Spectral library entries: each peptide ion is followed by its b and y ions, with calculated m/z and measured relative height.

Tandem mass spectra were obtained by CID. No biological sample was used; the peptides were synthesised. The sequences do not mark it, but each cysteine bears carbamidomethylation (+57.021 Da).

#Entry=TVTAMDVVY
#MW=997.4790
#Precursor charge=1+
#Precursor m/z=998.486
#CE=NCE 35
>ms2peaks
> 817.41 (100) b8
> 718.34 (59) b7
> 798.37 (13) y7
> 619.28 (12) b6
> 504.25 (3) b5
> 697.32 (3) y6
> 626.29 (1) y5
> 373.21 (1) b4
> 495.24 (1) y4
> 897.44 (1) y8
> 302.17 (1) b3
> 380.22 (1) y3

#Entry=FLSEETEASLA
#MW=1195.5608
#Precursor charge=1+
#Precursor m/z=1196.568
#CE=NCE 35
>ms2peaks
> 1107.52 (100) b10
> 994.44 (50) b9
> 907.40 (32) b8
> 836.37 (15) b7
> 591.30 (7) y6
> 707.32 (4) b6
> 477.23 (2) b4
> 606.28 (2) b5
> 720.34 (1) y7
> 361.21 (1) y4

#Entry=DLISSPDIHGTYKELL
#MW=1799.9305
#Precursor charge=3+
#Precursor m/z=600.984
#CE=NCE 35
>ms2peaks
> 786.92 (100) y14++
> 730.38 (79) y13++
> 686.86 (22) y12++
> 229.12 (16) b2
> 342.20 (13) b3
> 643.34 (10) y11++
> 537.30 (8) y9++
> 835.43 (7) b15++
> 778.88 (5) b14++
> 429.23 (5) b4
> 568.78 (5) b11++
> 728.35 (4) b7
> 518.26 (3) b10++
> 516.27 (3) b5
> 714.36 (2) b13++
> 502.32 (2) y4
> 245.19 (2) y2
> 843.46 (2) y15++
> 412.23 (1) y7++
> 823.46 (1) y7
> 766.43 (1) y6
> 841.43 (1) b8
> 374.23 (1) y3
> 613.32 (1) b6
> 650.31 (1) b12++
> 594.82 (1) y10++
> 1073.60 (1) y9
> 960.51 (1) y8
> 1035.51 (1) b10
> 333.20 (1) y5++
> 978.49 (1) b9
> 1285.68 (1) y11
> 1427.72 (1) b13
> 1188.63 (1) y10

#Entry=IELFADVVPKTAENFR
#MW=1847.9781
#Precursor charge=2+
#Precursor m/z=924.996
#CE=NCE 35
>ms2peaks
> 962.51 (100) y8
> 1061.57 (31) y9
> 803.93 (17) y14++
> 1160.64 (17) y10
> 1275.67 (13) y11
> 788.42 (12) b7
> 1346.71 (10) y12
> 747.39 (9) y13++
> 887.49 (9) b8
> 737.36 (7) y6
> 689.35 (4) b6
> 636.31 (3) y5
> 436.23 (3) y3
> 673.86 (3) y12++
> 1493.77 (3) y13
> 868.45 (2) y15++
> 638.34 (2) y11++
> 356.22 (2) b3
> 481.76 (2) y8++
> 865.45 (2) y7
> 1413.76 (2) b13
> 580.82 (2) y10++
> 1213.68 (1) b11
> 574.32 (1) b5
> 565.27 (1) y4
> 1606.86 (1) y14
> 531.29 (1) y9++
> 503.29 (1) b4
> 1674.87 (1) b15
> 322.19 (1) y2
> 1527.81 (1) b14
> 1284.72 (1) b12
> 707.38 (1) b13++
> 607.34 (1) b11++
> 984.54 (1) b9
> 764.41 (1) b14++
> 1112.64 (1) b10
> 1735.90 (1) y15

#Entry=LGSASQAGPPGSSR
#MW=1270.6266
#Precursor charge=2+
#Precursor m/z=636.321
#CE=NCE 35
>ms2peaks
> 657.33 (100) y7
> 600.31 (79) y6
> 728.37 (48) y8
> 615.31 (23) b7
> 943.46 (19) y10
> 672.33 (17) b8
> 856.43 (15) y9
> 503.26 (9) y5
> 544.27 (9) b6
> 579.78 (8) y13++
> 551.27 (6) y12++
> 406.20 (5) y4
> 262.15 (3) y2
> 329.17 (3) y7++
> 329.18 (3) b4
> 349.18 (3) y3
> 416.21 (2) b5
> 1010.49 (2) b12
> 1014.50 (2) y11
> 769.38 (2) b9
> 1097.52 (2) b13
> 866.44 (1) b10
> 923.46 (1) b11
> 472.23 (1) y10++
> 428.72 (1) y9++
> 258.14 (1) b3
> 507.75 (1) y11++
> 1101.53 (1) y12
> 1158.55 (1) y13

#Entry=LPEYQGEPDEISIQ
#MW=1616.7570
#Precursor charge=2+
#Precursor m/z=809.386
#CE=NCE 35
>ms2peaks
> 801.40 (100) y7
> 631.31 (11) b5
> 688.33 (10) b6
> 817.37 (9) b7
> 1271.58 (8) b11
> 347.19 (7) y3
> 987.46 (7) y9
> 704.35 (6) y6
> 260.16 (6) y2
> 1471.70 (5) b13
> 1158.49 (5) b10
> 1278.58 (4) y11
> 460.28 (4) y4
> 914.43 (3) b8
> 589.32 (3) y5
> 930.44 (3) y8
> 1115.52 (3) y10
> 1029.45 (2) b9
> 503.25 (2) b4
> 1358.61 (2) b12
> 340.19 (1) b3
> 1504.68 (1) y13

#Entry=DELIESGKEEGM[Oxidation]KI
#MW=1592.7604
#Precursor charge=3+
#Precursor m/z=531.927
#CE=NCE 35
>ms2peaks
> 675.35 (100) y12++
> 562.27 (35) y10++
> 618.81 (35) y11++
> 245.08 (18) b2
> 358.16 (11) b3
> 497.75 (8) y9++
> 471.24 (6) b4
> 454.23 (4) y8++
> 731.84 (4) b13++
> 464.25 (3) y4
> 501.24 (2) b9++
> 739.87 (2) y13++
> 722.34 (2) y6
> 600.29 (2) b5
> 593.30 (2) y5
> 687.32 (1) b6
> 425.72 (1) y7++
> 565.76 (1) b10++
> 594.27 (1) b11++
> 667.79 (1) b12++
> 407.23 (1) y3
> 361.67 (1) y6++
> 297.15 (1) y5++
> 744.34 (1) b7
> 872.44 (1) b8
> 1001.48 (1) b9
> 260.20 (1) y2
> 850.43 (1) y7
> 994.49 (1) y9
> 907.46 (1) y8
> 1334.58 (1) b12
> 1123.53 (1) y10
> 1130.52 (1) b10
> 204.12 (1) y3++

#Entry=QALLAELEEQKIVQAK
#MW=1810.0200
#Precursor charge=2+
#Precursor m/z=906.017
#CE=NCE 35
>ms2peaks
> 797.45 (100) b14++
> 733.42 (49) b13++
> 1072.60 (43) y9
> 1185.68 (41) y10
> 997.52 (35) b9
> 1314.73 (33) y11
> 943.56 (29) y8
> 445.28 (28) y4
> 1385.76 (26) y12
> 832.96 (24) b15++
> 868.48 (23) b8
> 686.46 (22) y6
> 749.93 (21) y13++
> 814.51 (19) y7
> 1465.83 (18) b13
> 558.36 (18) y5
> 627.34 (17) b11++
> 806.47 (17) y14++
> 693.39 (17) y12++
> 1366.76 (15) b12
> 346.21 (14) y3
> 739.43 (14) b7
> 472.28 (13) y8++
> 313.19 (12) b3
> 1253.67 (9) b11
> 1125.58 (9) b10
> 1593.88 (8) b14
> 497.31 (7) b5
> 1664.92 (7) b15
> 1498.85 (7) y13
> 1611.93 (6) y14
> 657.87 (6) y11++
> 593.35 (5) y10++
> 1682.97 (4) y15
> 626.35 (3) b6
> 426.27 (2) b4

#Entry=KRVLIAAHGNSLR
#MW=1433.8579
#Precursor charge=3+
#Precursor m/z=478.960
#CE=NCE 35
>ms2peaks
> 546.30 (100) y5
> 342.18 (71) y6++
> 445.29 (61) b8++
> 752.51 (35) b7
> 683.36 (22) y6
> 681.48 (12) b6
> 377.70 (12) y7++
> 489.28 (12) y4
> 630.88 (10) b12++
> 754.40 (9) y7
> 413.22 (7) y8++
> 610.44 (6) b5
> 575.84 (6) y11++
> 574.34 (6) b11++
> 175.12 (5) y1
> 375.24 (4) y3
> 376.76 (4) b7++
> 469.76 (3) y9++
> 530.82 (3) b10++
> 653.89 (3) y12++
> 825.43 (3) y8
> 497.36 (3) b4
> 285.20 (3) b2
> 305.72 (2) b5++
> 288.20 (2) y2
> 526.30 (2) y10++
> 384.27 (1) b3
> 249.18 (1) b4++
> 889.57 (1) b8
> 938.52 (1) y9
> 245.14 (1) y4++
> 143.11 (1) b2++
> 188.12 (1) y3++
> 1150.67 (1) y11

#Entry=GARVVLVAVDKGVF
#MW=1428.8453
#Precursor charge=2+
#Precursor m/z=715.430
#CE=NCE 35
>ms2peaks
> 865.56 (100) b9
> 695.46 (84) b7
> 632.89 (74) b13++
> 980.59 (62) b10
> 766.49 (51) b8
> 583.36 (45) b12++
> 450.27 (20) y4
> 596.39 (19) b6
> 565.30 (17) y5
> 1108.68 (16) b11
> 483.30 (13) b5
> 735.40 (11) y7
> 651.40 (8) y12++
> 554.85 (7) b11++
> 664.37 (5) y6
> 383.75 (5) b8++
> 384.24 (5) b4
> 947.56 (5) y9
> 285.17 (4) b3
> 834.47 (3) y8
> 433.28 (2) b9++
> 265.15 (1) y2
> 1145.69 (1) y11
> 474.28 (1) y9++
> 1046.62 (1) y10
> 1165.71 (1) b12
> 322.18 (1) y3
> 523.82 (1) y10++
> 348.23 (1) b7++
> 1264.77 (1) b13
> 368.21 (1) y7++

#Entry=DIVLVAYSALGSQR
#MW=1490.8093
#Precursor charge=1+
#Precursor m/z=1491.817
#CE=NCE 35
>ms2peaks
> 1376.79 (100) y13
> 952.48 (23) y9
> 540.34 (20) b5
> 611.38 (19) b6
> 718.38 (17) y7
> 774.44 (16) b7
> 560.32 (15) y5
> 631.35 (15) y6
> 881.45 (15) y8
> 1051.55 (14) y10
> 447.23 (12) y4
> 441.27 (11) b4
> 1164.64 (10) y11
> 1263.71 (8) y12
> 861.47 (8) b8
> 1045.59 (7) b10
> 932.51 (5) b9
> 1102.61 (4) b11
> 1189.65 (3) b12
> 1317.70 (3) b13

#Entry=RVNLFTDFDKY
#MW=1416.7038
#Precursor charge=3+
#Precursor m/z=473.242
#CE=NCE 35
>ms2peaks
> 618.82 (100) b10++
> 483.30 (95) b4
> 788.35 (63) y6
> 394.68 (50) y6++
> 366.21 (50) b6++
> 315.69 (49) b5++
> 630.37 (47) b5
> 572.27 (46) y4
> 182.08 (38) y1
> 687.30 (37) y5
> 425.20 (28) y3
> 423.73 (26) b7++
> 370.22 (20) b3
> 344.15 (18) y5++
> 497.26 (16) b8++
> 631.31 (16) y10++
> 310.18 (12) y2
> 731.42 (9) b6
> 846.45 (8) b7
> 286.64 (7) y4++
> 554.77 (4) b9++
> 1108.54 (3) b9
> 256.18 (2) b2
> 213.11 (1) y3++
> 993.52 (1) b8
> 242.16 (1) b4++
> 935.41 (1) y7

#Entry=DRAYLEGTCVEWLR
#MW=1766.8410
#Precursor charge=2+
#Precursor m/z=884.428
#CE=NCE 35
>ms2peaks
> 826.91 (100) y13++
> 1020.49 (20) y8
> 1294.57 (13) b11
> 748.36 (11) b6
> 474.28 (9) y3
> 862.42 (9) y6
> 1149.54 (6) y9
> 1496.72 (5) y12
> 1593.74 (5) b13
> 1262.62 (4) y10
> 1480.65 (3) b12
> 619.32 (2) b5
> 603.32 (2) y4
> 1165.53 (2) b10
> 1425.68 (2) y11
> 805.38 (2) b7
> 963.47 (2) y7
> 702.39 (1) y5
> 740.83 (1) b12++
> 1066.46 (1) b9
> 797.37 (1) b13++
> 272.14 (1) b2
> 506.24 (1) b4
> 906.43 (1) b8
> 713.35 (1) y11++
> 575.27 (1) y9++
> 647.79 (1) b11++
> 288.20 (1) y2
> 343.17 (1) b3
> 583.27 (1) b10++
> 482.24 (1) y7++
> 533.73 (1) b9++
> 403.20 (1) b7++

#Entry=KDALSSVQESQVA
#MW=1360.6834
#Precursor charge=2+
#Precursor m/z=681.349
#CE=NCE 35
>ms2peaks
> 636.83 (100) b12++
> 587.29 (40) b11++
> 701.38 (36) b7
> 1173.57 (27) b11
> 661.32 (20) y6
> 958.48 (19) b9
> 829.44 (17) b8
> 428.25 (14) b4
> 515.28 (13) b5
> 934.45 (12) y9
> 1045.52 (9) b10
> 847.42 (7) y8
> 602.31 (7) b6
> 533.26 (5) y5
> 315.17 (5) b3
> 404.21 (4) y4
> 760.38 (4) y7
> 523.26 (3) b10++
> 1047.53 (3) y10
> 244.13 (2) b2
> 479.75 (2) b9++
> 317.18 (1) y3
> 1118.57 (1) y11
> 351.20 (1) b7++
> 415.22 (1) b8++
> 1233.60 (1) y12
> 1272.64 (1) b12
> 189.12 (1) y2